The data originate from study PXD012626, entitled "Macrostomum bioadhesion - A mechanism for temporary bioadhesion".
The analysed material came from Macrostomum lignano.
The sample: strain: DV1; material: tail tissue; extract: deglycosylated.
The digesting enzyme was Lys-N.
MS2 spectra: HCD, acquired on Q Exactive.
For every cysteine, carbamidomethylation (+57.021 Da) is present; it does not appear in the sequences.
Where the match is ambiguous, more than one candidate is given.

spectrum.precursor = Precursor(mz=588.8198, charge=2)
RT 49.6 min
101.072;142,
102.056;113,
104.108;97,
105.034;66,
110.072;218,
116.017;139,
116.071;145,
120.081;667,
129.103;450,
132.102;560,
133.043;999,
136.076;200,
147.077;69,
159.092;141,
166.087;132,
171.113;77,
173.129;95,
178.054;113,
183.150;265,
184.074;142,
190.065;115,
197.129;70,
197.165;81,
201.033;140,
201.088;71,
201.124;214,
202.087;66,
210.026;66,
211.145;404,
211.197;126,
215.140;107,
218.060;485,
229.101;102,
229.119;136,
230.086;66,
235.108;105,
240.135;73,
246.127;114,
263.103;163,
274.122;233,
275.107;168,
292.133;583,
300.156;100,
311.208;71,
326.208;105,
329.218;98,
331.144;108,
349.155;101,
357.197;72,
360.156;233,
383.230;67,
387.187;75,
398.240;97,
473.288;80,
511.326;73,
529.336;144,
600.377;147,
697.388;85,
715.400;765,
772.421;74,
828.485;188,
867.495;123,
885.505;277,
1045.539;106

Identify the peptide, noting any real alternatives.
KSLSLADLGCL
Assignment confidence: 0.99
Other contenders: n/a

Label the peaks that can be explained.
m/z 132.102: y1
m/z 292.133: y2
m/z 349.155: y3
m/z 329.218: b3
m/z 529.336: b5
m/z 600.377: b6
m/z 715.400: b7
m/z 828.485: b8
m/z 885.505: b9
m/z 1045.539: b10
m/z 274.122: y2-H2O
m/z 331.144: y3-H2O
m/z 311.208: b3-H2O
m/z 398.240: b4-H2O
m/z 511.326: b5-H2O
m/z 697.388: b7-H2O
m/z 867.495: b9-H2O
m/z 300.156: int LAD
m/z 387.187: int SLAD
m/z 133.043: immonium C(cam)

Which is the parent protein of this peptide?
Glutathione transferase (A0A1I8I051), residues 301 to 311 (not unique: other genes encoding it, 3).

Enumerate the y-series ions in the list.
y1, y2 and y3.

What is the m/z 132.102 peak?
The identity of the m/z 132.102 peak is y1: the last residue (L), charge 1+.

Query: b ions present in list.
b3, b5, b6, b7, b8, b9 and b10.